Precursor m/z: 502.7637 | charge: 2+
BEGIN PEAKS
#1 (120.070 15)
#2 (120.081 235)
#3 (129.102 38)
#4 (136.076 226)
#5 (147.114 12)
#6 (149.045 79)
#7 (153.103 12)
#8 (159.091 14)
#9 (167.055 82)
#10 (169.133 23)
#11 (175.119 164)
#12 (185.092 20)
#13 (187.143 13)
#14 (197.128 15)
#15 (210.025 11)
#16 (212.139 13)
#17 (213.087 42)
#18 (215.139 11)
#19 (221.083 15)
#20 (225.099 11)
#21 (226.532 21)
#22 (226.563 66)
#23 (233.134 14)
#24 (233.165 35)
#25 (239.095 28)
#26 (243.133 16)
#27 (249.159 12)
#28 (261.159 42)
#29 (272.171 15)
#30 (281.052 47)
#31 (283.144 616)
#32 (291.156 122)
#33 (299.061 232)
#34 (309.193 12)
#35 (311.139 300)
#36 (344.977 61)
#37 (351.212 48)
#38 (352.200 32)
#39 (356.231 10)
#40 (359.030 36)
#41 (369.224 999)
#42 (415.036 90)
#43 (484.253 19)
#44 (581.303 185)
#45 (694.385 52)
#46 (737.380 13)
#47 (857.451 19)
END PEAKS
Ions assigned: 175.12 (y1+ +R); 272.17 (y2+ +P); 369.22 (y3+ +P); 484.25 (y4+ +D); 581.30 (y5+ +P); 291.16 (y5++); 694.39 (y6+ +I); 857.45 (y7+ +Y); 311.14 (b2+ +FY); 351.21 (y3-H2O+); 352.20 (y3-NH3+); 283.14 (a2+); 185.09 (int PD-CO); 213.09 (int PD); 120.08 (F immonium); 136.08 (Y immonium)
Suggested sequence: FYIPDPPR (99%)
Modified residues: none
Formula: C49H69N11O12
Theoretical neutral mass: 1003.5127 Da
Error: +0.1 ppm
Share of listed intensity explained: 74%
Protein match: Outer membrane protein beta-barrel domain-containing protein (CBS1_07885, A0ABX5QT00)
Residues: 136-143
Measured neutral mass: 1003.513 Da

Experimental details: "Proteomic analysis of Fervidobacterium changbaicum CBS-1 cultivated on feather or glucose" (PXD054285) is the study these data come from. Sample: Fervidobacterium changbaicum. Sample details: strain: CBS-1; genome: CP026721. The protein sample was treated with trypsin for digestion. Instrument used: Orbitrap Exploris 480.